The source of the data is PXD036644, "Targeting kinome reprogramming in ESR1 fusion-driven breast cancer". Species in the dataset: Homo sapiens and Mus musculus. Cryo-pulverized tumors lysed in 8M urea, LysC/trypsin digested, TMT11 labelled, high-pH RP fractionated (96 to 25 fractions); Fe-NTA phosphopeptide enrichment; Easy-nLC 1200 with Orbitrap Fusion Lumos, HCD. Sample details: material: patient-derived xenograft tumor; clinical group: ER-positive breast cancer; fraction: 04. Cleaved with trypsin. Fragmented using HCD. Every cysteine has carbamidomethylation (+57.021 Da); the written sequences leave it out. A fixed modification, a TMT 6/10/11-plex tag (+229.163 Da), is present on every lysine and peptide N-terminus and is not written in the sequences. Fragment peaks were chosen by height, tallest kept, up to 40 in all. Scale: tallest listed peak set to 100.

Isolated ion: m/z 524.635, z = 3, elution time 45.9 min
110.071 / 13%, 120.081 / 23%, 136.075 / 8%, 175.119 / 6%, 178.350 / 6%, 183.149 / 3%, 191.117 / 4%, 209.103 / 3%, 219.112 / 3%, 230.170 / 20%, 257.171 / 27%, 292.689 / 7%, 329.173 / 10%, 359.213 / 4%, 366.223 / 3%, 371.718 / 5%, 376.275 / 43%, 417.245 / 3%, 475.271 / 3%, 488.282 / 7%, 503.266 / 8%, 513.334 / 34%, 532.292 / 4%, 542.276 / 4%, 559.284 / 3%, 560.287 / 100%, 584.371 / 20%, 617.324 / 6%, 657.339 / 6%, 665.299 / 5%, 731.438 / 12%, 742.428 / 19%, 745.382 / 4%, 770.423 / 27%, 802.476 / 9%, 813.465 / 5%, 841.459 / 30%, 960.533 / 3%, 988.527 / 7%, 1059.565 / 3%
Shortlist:
- EGSGPIAFAHK - confident, 99%
PTMs: only the fixed ones
Cleavages seen: 9 of 10
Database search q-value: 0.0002
Order not fixed by the main ion series: G2-S3
Explained peaks: 376.275: y1+, 513.334: y2+, 257.171: y2++, 584.371: y3+, 292.689: y3++, 731.438: y4+, 366.223: y4++, 802.476: y5+, 359.213: b1+, 503.266: b3+, 560.287: b4+, 657.339: b5+, 770.423: b6+, 841.459: b7+, 988.527: b8+, 1059.565: b9+, 542.276: b4-H2O+, 475.271: a3+, 532.292: a4+, 742.428: a6+, 813.465: a7+, 960.533: a8+, 191.117: internal AF-CO, 209.103: internal AH, 219.112: internal AF, 110.071: H immonium, 120.081: F immonium, 230.170: intact tag